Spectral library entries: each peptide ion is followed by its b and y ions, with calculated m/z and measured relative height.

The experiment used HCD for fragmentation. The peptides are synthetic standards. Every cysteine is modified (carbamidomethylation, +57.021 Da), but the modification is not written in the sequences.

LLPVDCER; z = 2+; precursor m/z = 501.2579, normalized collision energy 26
175.119 (1) "y1"
227.175 (7) "b2"
304.162 (1) "y2"
324.228 (1) "b3"
339.647 (1) "y5(2+)"
388.174 (100) "y6(2+)"
444.716 (2) "y7(2+)"
464.192 (2) "y3"
579.219 (11) "y4"
678.288 (5) "y5"
775.340 (30) "y6"
888.424 (1) "y7"

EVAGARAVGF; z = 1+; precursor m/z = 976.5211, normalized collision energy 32
229.118 (12) "b2"
300.155 (14) "b3"
357.177 (10) "b4"
428.214 (16) "b5"
584.315 (96) "b6"
655.352 (21) "b7"
677.373 (16) "y7"
748.410 (14) "y8"
754.421 (24) "b8"
811.442 (43) "b9"
847.478 (100) "y9"

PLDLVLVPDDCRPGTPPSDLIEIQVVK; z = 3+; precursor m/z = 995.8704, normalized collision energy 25
147.113 (1) "y1"
211.144 (5) "b2"
246.181 (1) "y2"
326.171 (17) "b3"
345.250 (1) "y3"
439.255 (22) "b4"
473.308 (1) "y4"
538.324 (30) "b5"
586.392 (1) "y5"
651.408 (31) "b6"
669.387 (3) "y12(2+)"
750.476 (29) "b7"
824.922 (1) "b15(2+)"
941.603 (1) "y8"
955.014 (6) "y17(2+)"
965.491 (1) "b18(2+)"
1012.528 (4) "y18(2+)"
1070.041 (1) "y19(2+)"
1118.568 (100) "y20(2+)"
1168.102 (28) "y21(2+)"
1224.644 (38) "y22(2+)"
1274.178 (11) "y23(2+)"
1330.720 (3) "y24(2+)"
1388.234 (5) "y25(2+)"
1393.714 (1) "b12"

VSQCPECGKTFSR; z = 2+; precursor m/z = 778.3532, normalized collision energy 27
175.119 (6) "y1"
262.151 (6) "y2"
315.166 (7) "b3"
475.197 (23) "b4"
510.267 (14) "y4"
541.258 (11) "y9(2+)"
621.274 (41) "y10(2+)"
685.303 (20) "y11(2+)"
695.383 (8) "y6"
728.819 (53) "y12(2+)"
855.414 (11) "y7"
1081.510 (100) "y9"
1241.540 (23) "y10"

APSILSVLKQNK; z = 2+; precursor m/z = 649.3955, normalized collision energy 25
147.113 (13) "y1"
169.097 (23) "b2"
256.129 (27) "b3"
261.156 (18) "y2"
369.213 (38) "b4"
389.214 (25) "y3"
408.751 (2) "y7(2+)"
465.293 (9) "y8(2+)"
482.297 (35) "b5"
517.309 (35) "y4"
521.835 (12) "y9(2+)"
565.351 (35) "y10(2+)"
569.329 (8) "b6"
576.343 (5) "b11(2+)"
613.877 (93) "y11(2+)"
630.393 (41) "y5"
668.398 (11) "b7"
729.462 (23) "y6"
781.482 (10) "b8"
816.494 (100) "y7"
909.577 (8) "b9"
929.578 (78) "y8"
1037.635 (11) "b10"
1042.662 (12) "y9"
1129.694 (38) "y10"
1151.678 (10) "b11"
1226.747 (1) "y11"

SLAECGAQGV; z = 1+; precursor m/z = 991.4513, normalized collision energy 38
118.086 (14) "y1"
175.108 (3) "y2"
201.123 (100) "b2"
272.160 (72) "b3"
303.166 (13) "y3"
401.203 (20) "b4"
591.255 (2) "y6"
618.255 (5) "b6"
689.292 (2) "b7"

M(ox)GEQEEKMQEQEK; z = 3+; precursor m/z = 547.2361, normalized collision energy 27
147.113 (9) "y1"
205.064 (19) "b2"
276.155 (6) "y2"
331.161 (2) "y5(2+)"
334.107 (17) "b3"
396.681 (9) "y6(2+)"
404.214 (6) "y3"
460.729 (17) "y7(2+)"
462.165 (2) "b4"
490.197 (2) "b8(2+)"
525.250 (45) "y8(2+)"
533.257 (18) "y4"
589.772 (32) "y9(2+)"
591.208 (7) "b5"
653.801 (51) "y10(2+)"
661.315 (22) "y5"
682.776 (2) "b11(2+)"
718.322 (36) "y11(2+)"
720.250 (7) "b6"
746.833 (100) "y12(2+)"
792.356 (25) "y6"
848.345 (4) "b7"
920.451 (5) "y7"

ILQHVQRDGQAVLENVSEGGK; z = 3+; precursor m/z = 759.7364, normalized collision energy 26
147.113 (3) "y1"
204.134 (3) "y2"
227.175 (21) "b2"
261.156 (23) "y3"
355.234 (16) "b3"
390.198 (9) "y4"
438.264 (3) "b7(2+)"
477.230 (19) "y5"
492.293 (11) "b4"
495.778 (4) "b8(2+)"
524.288 (3) "b9(2+)"
551.791 (3) "y11(2+)"
576.299 (4) "y6"
588.318 (42) "b10(2+)"
591.361 (20) "b5"
623.836 (100) "b11(2+)"
673.370 (98) "b12(2+)"
690.342 (26) "y7"
719.420 (4) "b6"
729.912 (48) "b13(2+)"
779.895 (14) "y15(2+)"
794.434 (29) "b14(2+)"
819.384 (49) "y8"
843.924 (48) "y16(2+)"
851.455 (17) "b15(2+)"
893.458 (55) "y17(2+)"
900.989 (22) "b16(2+)"
932.468 (77) "y9"
944.505 (7) "b17(2+)"
961.988 (77) "y18(2+)"
1009.027 (9) "b18(2+)"
1026.017 (34) "y19(2+)"
1031.537 (29) "y10"
1066.048 (8) "b20(2+)"
1102.574 (21) "y11"
1246.665 (3) "b11"
1287.654 (5) "y13"

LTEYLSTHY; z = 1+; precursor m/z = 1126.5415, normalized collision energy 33
215.139 (8) "b2"
319.140 (100) "y2"
344.182 (20) "b3"
420.188 (34) "y3"
507.220 (54) "y4"
620.304 (24) "y5"
707.361 (3) "b6"
783.367 (15) "y6"
912.410 (7) "y7"
945.468 (11) "b8"
1013.457 (6) "y8"

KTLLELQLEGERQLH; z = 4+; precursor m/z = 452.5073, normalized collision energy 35
156.077 (100) "y1"
230.150 (5) "b2"
269.161 (9) "y2"
277.164 (3) "y4(2+)"
327.842 (1) "y8(3+)"
341.685 (1) "y5(2+)"
343.234 (20) "b3"
370.196 (25) "y6(2+)"
397.219 (2) "y3"
434.717 (30) "y7(2+)"
456.318 (29) "b4"
491.259 (58) "y8(2+)"
553.320 (8) "y4"
555.289 (13) "y9(2+)"
585.361 (48) "b5"
611.831 (6) "y10(2+)"
682.363 (3) "y5"
698.445 (12) "b6"
739.385 (31) "y6"
868.427 (24) "y7"
981.511 (7) "y8"

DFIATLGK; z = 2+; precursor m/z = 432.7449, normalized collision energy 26
147.113 (3) "y1"
204.134 (19) "y2"
263.103 (53) "b2"
301.697 (2) "y6(2+)"
317.218 (14) "y3"
375.231 (1) "y7(2+)"
376.187 (6) "b3"
418.266 (20) "y4"
447.224 (1) "b4"
489.303 (82) "y5"
548.271 (1) "b5"
602.387 (100) "y6"
749.456 (1) "y7"